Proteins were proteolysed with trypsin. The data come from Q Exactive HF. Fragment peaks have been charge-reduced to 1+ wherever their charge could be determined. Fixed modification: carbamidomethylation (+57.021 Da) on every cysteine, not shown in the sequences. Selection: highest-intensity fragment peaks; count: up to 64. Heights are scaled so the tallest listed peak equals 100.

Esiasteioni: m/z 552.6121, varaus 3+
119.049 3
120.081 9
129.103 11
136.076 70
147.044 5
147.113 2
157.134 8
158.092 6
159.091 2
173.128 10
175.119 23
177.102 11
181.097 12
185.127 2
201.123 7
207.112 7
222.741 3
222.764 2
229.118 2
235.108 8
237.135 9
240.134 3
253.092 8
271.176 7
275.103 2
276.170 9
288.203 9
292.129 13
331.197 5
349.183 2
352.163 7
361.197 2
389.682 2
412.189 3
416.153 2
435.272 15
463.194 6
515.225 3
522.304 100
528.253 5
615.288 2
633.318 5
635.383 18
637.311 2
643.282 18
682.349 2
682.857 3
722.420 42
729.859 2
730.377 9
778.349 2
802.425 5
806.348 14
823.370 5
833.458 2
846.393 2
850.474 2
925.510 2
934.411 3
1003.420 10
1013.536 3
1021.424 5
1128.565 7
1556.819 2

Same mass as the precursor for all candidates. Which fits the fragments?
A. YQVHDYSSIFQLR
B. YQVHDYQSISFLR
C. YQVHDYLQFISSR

The answer is B. Matched b and y ions by option: 11 for A, 17 for B and 11 for C.

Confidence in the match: high
Marked peaks:
mz,ion
175.119,y1
288.203,y2
435.272,y3
522.304,y4
635.383,y5
722.420,y6
850.474,y7
1013.536,y8
1128.565,y9
633.318,y10++
682.857,y11++
292.129,b2
528.253,b4
643.282,b5
806.348,b6
934.411,b7
1021.424,b8
158.092,y1-NH3
271.176,y2-NH3
833.458,y7-NH3
275.103,b2-NH3
1003.420,b8-H2O
615.288,a5
778.349,a6
173.128,SI-CO internal
201.123,SI internal
207.112,SF-CO internal
235.108,SF internal
237.135,VH internal
253.092,HD internal
352.163,VHD internal
515.225,VHDY internal
120.081,Imm-F
136.076,Imm-Y